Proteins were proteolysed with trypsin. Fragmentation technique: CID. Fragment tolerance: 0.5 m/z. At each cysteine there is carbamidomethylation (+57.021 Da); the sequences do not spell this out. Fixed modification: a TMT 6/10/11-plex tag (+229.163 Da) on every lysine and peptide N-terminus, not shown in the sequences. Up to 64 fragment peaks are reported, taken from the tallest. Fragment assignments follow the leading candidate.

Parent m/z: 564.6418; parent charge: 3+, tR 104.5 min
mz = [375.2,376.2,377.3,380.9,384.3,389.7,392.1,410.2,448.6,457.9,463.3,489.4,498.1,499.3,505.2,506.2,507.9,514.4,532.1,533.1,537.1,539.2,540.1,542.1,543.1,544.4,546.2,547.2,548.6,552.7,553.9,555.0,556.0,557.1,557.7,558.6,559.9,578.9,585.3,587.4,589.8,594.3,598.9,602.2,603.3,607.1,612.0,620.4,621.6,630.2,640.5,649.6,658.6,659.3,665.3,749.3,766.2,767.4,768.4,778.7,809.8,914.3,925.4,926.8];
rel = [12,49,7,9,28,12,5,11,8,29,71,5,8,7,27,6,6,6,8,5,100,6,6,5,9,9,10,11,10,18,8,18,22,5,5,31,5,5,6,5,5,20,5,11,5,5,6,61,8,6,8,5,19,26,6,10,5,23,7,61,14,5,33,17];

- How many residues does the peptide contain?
  The peptide has 10 residues.

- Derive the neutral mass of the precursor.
  M = (m/z − 1.00728) × 3 = 1690.904 Da.

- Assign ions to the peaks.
  376.2 [y1 +K] | 505.2 [y2 +E] | 620.4 [y3 +D] | 767.4 [y4 +F] | 384.3 [y4^2+] | 457.9 [y5^2+ +F] | 514.4 [y6^2+ +I] | 557.7 [y7^2+ +S] | 665.3 [b4] | 389.7 [b5^2+ +I] | 925.4 [b6 +F] | 463.3 [b6^2+] | 537.1 [b7^2+ +F] | 594.3 [b8^2+ +D] | 659.3 [b9^2+ +E] | 602.2 [y3-18] | 749.3 [y4-18] | 380.9 [b5-18^2+] | 558.6 [prec-18^3+] | 377.3 [y1 isotope] | 506.2 [y2 isotope] | 768.4 [y4 isotope]

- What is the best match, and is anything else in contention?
  NAYSIFFDEK
Confidence: 99%

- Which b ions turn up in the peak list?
  b4, b5, b6, b7, b8 and b9.

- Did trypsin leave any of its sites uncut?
  None were missed.

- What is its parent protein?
  Synaptotagmin-12 (SYT12, Q8IV01, Homo sapiens), residues 211 to 220; number of other genes with the same peptide: 1.

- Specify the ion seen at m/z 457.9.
  For m/z 457.9, the assignment is y5^2+: the last 5 residues (FFDEK), charge 2+.